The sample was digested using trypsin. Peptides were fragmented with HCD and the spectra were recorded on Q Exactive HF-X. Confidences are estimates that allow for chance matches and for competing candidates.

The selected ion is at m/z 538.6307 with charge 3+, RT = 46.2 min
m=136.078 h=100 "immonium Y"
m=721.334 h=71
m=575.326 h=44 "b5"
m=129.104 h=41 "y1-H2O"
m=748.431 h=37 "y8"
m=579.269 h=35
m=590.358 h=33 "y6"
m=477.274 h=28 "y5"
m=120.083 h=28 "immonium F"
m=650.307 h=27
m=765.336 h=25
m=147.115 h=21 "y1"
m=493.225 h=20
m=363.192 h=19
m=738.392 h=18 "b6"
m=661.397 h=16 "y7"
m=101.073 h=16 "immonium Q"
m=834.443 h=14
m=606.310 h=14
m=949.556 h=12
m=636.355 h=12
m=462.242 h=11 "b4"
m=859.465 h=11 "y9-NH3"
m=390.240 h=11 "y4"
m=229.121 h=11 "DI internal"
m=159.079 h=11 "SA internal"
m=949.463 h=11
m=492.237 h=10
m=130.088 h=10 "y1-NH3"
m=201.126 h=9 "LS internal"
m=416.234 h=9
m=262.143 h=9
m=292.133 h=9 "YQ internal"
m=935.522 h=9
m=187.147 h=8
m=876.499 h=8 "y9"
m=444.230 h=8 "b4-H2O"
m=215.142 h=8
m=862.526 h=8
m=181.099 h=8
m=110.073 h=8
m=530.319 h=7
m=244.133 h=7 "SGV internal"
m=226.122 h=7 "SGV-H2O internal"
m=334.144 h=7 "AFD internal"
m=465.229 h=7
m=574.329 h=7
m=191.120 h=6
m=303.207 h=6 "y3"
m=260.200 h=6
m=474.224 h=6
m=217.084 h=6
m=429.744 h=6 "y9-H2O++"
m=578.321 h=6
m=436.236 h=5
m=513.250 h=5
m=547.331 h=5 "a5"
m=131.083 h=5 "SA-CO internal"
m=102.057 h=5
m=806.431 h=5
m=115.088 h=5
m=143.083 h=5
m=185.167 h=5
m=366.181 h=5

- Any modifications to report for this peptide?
  No modification to report.

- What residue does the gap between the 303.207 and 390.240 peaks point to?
  For a gap of 87.033, the match is serine (S), with residue mass 87.032.

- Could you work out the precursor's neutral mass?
  Evaluating 3 × (m/z − 1.00728) gives 1612.870 Da.

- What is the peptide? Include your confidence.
  KAFDIYQSALSSGVK
Confidence: 0.99
Likely interfering peptide: KSLLTVFNR (2+), giving y3 436.236 | y5 636.355 | y7 862.526 | y8 949.556